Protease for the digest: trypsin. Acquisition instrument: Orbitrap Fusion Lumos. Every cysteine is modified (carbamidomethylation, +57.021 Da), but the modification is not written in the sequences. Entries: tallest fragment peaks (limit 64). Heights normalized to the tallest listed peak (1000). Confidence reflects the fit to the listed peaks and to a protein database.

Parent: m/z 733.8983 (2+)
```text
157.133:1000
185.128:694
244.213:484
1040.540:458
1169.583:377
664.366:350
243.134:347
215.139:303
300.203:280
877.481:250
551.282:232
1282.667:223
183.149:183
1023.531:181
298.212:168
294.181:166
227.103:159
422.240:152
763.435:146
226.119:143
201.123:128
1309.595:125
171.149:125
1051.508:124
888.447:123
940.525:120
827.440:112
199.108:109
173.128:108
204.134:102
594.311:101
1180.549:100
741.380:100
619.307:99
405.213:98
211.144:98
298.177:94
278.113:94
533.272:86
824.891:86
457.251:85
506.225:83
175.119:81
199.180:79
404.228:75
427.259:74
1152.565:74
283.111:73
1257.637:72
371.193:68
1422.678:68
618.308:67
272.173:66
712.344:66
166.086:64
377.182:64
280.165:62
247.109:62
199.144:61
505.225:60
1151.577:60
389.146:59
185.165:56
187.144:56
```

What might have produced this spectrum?
AIIEYNVLEQFK, 0.99

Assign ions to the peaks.
a2 (157.133) | b2 (185.128) | y8 (1040.540) | y9 (1169.583) | y5 (664.366) | IE internal (243.134) | IE-CO internal (215.139) | y7 (877.481) | y4 (551.282) | y10 (1282.667) | b3 (298.212) | y2 (294.181) | y3 (422.240) | y6 (763.435) | y3-NH3 (405.213) | YN internal (278.113) | y4-H2O (533.272) | EYNV internal (506.225) | y3-H2O (404.228) | b4 (427.259) | y9-NH3 (1152.565) | LEQ internal (371.193) | YNV internal (377.182) | y9-H2O (1151.577)